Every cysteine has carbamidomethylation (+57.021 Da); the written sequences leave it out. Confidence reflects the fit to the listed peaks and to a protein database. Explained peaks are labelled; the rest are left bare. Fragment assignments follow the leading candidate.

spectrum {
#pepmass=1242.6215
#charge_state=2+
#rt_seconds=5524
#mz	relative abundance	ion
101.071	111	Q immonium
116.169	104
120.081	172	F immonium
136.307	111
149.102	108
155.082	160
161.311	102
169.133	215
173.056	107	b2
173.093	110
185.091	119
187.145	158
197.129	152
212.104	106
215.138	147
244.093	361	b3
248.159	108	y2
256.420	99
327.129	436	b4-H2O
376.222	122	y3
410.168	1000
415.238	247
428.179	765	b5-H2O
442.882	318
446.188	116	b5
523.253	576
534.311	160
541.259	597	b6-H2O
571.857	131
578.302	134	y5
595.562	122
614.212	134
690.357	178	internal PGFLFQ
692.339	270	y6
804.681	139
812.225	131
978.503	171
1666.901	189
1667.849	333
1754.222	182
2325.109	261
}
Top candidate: N(+0.98)GATTIVCPGFLFQTAINAMQTK
Confidence: 90%
Chemical formula: C109H174N28O34S2; Calculated mass: 2483.2189 Da; Intensity explained: 38%; Protein: BMP family ABC transporter substrate-binding protein (FUT82_12460, A0AAE6M7N3); Position in protein: 95-117; Precursor neutral mass: 2483.228 Da; Order taken from the database: N1-G2, I6-I17, A19-M20, T22-K23

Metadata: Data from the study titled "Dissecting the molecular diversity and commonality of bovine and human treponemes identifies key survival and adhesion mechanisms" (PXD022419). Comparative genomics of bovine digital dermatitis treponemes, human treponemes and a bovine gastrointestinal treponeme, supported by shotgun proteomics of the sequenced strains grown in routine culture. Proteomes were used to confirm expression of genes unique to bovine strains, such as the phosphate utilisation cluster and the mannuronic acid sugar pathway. The sample: material: cell pellet. Protease for the digest: trypsin. Spectra from Q Exactive.